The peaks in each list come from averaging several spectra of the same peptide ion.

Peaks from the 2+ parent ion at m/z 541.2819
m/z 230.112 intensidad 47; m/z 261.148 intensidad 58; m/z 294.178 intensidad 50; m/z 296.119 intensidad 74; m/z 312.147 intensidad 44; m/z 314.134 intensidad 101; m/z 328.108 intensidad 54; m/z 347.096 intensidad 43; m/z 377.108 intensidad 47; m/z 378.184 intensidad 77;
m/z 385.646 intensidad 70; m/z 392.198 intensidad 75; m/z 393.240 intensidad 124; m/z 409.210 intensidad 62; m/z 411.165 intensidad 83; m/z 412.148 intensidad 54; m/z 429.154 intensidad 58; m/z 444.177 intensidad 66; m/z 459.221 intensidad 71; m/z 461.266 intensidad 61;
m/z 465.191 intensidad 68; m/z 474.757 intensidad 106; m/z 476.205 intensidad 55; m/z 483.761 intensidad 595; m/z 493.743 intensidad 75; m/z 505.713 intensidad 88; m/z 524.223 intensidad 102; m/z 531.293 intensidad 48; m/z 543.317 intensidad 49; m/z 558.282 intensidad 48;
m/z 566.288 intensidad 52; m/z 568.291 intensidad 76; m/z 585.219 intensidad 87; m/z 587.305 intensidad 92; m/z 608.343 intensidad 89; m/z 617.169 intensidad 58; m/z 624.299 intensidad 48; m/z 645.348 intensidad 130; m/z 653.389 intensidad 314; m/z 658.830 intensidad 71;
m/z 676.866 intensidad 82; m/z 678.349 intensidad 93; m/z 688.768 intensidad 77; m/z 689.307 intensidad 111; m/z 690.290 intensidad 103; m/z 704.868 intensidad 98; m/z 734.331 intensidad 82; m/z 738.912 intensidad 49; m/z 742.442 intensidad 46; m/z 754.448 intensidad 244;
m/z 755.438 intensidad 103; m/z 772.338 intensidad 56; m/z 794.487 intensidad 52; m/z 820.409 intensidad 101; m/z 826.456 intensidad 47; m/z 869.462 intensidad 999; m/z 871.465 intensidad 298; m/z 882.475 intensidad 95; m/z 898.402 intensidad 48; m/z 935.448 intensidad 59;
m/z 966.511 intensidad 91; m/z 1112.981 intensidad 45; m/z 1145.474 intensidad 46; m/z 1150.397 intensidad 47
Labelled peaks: 294.178 (y2 +FK); 393.240 (y3 +V); 653.389 (y5 +IF); 754.448 (y6 +T); 869.462 (y7 +N[Deamidated]); 966.511 (y8 +P); 483.761 (y8^2); 328.108 (b3 +DPN[Deamidated]); 429.154 (b4 +T); 689.307 (b6 +IF); 935.448 (b8 +VF); 474.757 (y8-H2O^2); 524.223 (b5-H2O); 296.119 (PN[Deamidated]T-H2O internal); 314.134 (PN[Deamidated]T internal); 461.266 (TIFV internal); 755.438 (y6 M+1)
Top hit: DPN[Deamidated]TIFVFK [confident, 99%]
Elemental formula: C52H76N10O15; Monoisotopic mass: 1080.5492 Da; Intensity explained: 49%; Bond coverage: 7 of 8; Order taken from the database: I5-F6

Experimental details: The biological source of the sample is Zea mays. Fragmentation | CID.